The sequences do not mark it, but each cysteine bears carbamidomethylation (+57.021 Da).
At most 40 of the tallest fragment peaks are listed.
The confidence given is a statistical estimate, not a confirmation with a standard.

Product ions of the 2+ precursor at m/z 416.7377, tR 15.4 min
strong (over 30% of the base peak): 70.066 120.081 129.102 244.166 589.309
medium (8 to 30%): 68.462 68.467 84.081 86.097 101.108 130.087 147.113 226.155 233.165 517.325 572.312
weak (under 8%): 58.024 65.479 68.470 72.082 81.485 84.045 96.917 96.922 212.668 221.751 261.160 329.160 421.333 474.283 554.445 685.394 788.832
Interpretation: FLGRDPK
ID confidence: 0.99
Not ruled out: none in contention
Mods: none
Molecular formula: C38H61N11O10
Monoisotopic mass: 831.4603 Da
Explained intensity: 81%
Protein match: Thimet oligopeptidase (THOP1, P52888)
Residues: 661-667
Organism: Homo sapiens
Precursor neutral mass: 831.461 Da
Order taken from the database: G3-R4
Assigned peaks: imm(P) at 70.066 | imm(K-NH3) at 84.081 | imm(L/I) at 86.097 | imm(K) at 101.108 | imm(F) at 120.081 | y1-H2O at 129.102 | y1-NH3 at 130.087 | y1 at 147.113 | y2-H2O at 226.155 | a2 at 233.165 | y2 at 244.166 | b2 at 261.160 | int(GRD) at 329.160 | b4 at 474.283 | y5 at 572.312 | b5 at 589.309 | y6 at 685.394

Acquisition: The sample was sourced from Homo sapiens. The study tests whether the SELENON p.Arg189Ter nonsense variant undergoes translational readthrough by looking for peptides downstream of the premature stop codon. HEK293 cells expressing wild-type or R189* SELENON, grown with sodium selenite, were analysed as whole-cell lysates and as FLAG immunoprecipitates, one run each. Experimental condition: strain: HEK293; material: cultured cells; genotype: expressing wild-type SELENON (FLAG-tagged); treatment: sodium selenite; dose: 1 µM; extract: FLAG immunoprecipitation, gel-separated. Proteins were cut into peptides with trypsin. How were the spectra acquired? On Q Exactive, using HCD.